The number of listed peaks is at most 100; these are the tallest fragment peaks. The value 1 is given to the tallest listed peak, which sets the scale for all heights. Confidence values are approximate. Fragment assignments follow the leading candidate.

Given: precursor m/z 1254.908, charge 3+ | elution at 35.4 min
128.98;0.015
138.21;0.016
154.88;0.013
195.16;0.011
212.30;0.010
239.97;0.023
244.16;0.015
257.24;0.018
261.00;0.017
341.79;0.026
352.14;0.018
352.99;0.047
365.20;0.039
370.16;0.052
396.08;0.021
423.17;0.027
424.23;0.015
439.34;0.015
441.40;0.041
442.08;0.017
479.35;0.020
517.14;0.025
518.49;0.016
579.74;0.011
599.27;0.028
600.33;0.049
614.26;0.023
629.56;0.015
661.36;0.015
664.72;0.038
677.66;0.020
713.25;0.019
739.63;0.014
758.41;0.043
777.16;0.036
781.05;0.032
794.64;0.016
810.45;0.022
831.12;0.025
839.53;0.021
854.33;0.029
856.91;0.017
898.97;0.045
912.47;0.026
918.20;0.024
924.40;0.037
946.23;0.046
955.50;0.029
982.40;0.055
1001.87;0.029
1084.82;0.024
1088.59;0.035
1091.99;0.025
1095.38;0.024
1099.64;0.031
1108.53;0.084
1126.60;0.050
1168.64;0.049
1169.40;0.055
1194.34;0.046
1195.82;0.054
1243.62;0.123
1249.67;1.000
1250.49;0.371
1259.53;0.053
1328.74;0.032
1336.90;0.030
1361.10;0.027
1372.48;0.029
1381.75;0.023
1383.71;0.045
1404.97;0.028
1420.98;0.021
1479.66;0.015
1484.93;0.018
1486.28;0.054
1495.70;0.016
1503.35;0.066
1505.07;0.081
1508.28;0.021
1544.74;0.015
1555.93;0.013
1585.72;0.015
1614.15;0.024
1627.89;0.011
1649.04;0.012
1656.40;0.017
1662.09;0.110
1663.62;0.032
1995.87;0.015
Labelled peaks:
mz,ion
955.50,y8
1328.74,y11 +EED
924.40,y16 2+
1126.60,y20 2+
1503.35,y28 2+
1662.09,y31 2+ +PGY
1108.53,y31 3+
370.16,b3 +QQL
441.40,b4 +A
758.41,b7 +PGY
1381.75,y26-H2O 2+
423.17,b4-H2O
Proposed peptide: QQLAPGYPKAPGSSEDSSDTSSEDEEDAKRPQMPK (confidence 0.90)
Modified residues: none
Elemental formula: C155H244N44O63S
Calculated monoisotopic mass: 3761.6963 Da
Explained intensity: 15%
Bonds covered: 7 of 34
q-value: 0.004
Organism: Mus musculus

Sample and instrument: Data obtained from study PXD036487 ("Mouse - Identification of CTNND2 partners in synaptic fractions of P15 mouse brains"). The sample material stems from Mus musculus. Sample details: strain: Swiss; material: brain synaptic membrane fraction; time: postnatal day 15. The proteins were cleaved with trypsin. Instrument: Orbitrap Fusion (fragmentation by HCD). Expect fragment mass errors of up to 0.5 m/z.